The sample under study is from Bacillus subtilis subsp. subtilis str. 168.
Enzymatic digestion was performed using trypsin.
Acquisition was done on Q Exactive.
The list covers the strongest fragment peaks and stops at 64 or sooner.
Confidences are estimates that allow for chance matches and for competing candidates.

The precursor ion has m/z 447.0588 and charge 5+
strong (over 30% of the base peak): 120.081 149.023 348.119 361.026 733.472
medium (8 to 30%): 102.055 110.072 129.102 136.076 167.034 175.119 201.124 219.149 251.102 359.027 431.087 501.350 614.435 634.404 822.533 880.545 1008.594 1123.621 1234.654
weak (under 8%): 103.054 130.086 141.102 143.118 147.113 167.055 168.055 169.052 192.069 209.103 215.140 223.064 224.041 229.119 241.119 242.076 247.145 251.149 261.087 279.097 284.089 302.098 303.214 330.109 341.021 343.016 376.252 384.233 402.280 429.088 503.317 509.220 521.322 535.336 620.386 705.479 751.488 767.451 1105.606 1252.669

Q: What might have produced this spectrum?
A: {"IPRPAVVFVEN[Deamidated]GEAHLVVKR": 0.99}

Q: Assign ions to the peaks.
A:
175.119 → y1
303.214 → y2
402.280 → y3
501.350 → y4
614.435 → y5
751.488 → y6
376.252 → y6++
822.533 → y7
1008.594 → y9
1123.621 → y10
1252.669 → y11
535.336 → b5
634.404 → b6
733.472 → b7
880.545 → b8
1105.606 → y10-H2O
1234.654 → y11-H2O
705.479 → a7
201.124 → internal-VE-CO
209.103 → internal-AH
219.149 → internal-VF-CO
229.119 → internal-VE
247.145 → internal-VF
251.149 → internal-HL
284.089 → internal-EN[Deamidated]G-H2O
302.098 → internal-EN[Deamidated]G
521.322 → internal-PRPAV
620.386 → internal-PRPAVV
102.055 → immonium E
110.072 → immonium H
120.081 → immonium F

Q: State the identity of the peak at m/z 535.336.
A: It is b5 at m/z 535.336: the first 5 residues (IPRPA), charge 1+.

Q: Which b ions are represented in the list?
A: b5, b6, b7 and b8.